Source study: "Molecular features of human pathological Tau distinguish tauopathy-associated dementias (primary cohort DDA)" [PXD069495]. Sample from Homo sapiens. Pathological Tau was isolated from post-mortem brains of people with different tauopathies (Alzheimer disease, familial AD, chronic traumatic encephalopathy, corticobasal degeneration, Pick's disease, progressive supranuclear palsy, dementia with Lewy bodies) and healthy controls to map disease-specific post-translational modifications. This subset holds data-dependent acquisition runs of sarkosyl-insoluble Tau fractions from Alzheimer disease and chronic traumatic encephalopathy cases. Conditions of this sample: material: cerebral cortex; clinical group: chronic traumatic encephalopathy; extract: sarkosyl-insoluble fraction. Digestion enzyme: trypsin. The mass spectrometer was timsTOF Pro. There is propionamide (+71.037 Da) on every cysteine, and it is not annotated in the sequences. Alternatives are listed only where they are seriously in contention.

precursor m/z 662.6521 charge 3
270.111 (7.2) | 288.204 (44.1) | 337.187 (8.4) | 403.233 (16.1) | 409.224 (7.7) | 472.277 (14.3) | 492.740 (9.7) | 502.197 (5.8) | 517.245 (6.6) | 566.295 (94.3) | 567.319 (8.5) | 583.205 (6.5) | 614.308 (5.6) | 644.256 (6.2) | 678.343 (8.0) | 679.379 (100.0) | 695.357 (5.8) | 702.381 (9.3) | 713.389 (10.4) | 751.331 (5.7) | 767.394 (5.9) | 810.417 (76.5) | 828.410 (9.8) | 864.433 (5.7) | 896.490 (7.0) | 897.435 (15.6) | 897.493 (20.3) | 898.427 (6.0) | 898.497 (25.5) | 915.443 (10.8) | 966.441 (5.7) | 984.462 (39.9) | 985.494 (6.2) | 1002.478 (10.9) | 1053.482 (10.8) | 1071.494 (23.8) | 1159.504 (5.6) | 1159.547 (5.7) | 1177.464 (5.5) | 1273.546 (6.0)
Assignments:
mz,ion
288.204,y(2) +IR
403.233,y(3) +D
566.295,y(4) +Y
679.379,y(5) +L
810.417,y(6) +M
984.462,y(7) +C
492.740,y(7)^2
1071.494,y(8) +S
1273.546,y(10) +DS
713.389,b(7)
828.410,b(8) +D
915.443,b(9) +S
1002.478,b(10) +S
966.441,y(7)-H2O
1053.482,y(8)-H2O
567.319,b(6)-NH3
897.435,b(9)-H2O
898.427,b(9)-NH3
1159.504,b(11)-NH3
Rank 1: LLATGQEDSSCMLYDIR, 0.99
Mods: only the fixed ones | Elemental formula: C83H136N22O30S2 | Calculated monoisotopic mass: 1984.9234 Da | Intensity explained: 74% | Cleavages seen: 9 of 16 | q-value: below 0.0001 | Organism: Homo sapiens | Observed mass: 1984.934 Da | Stretches of unproven order: L1-E7, I16-R17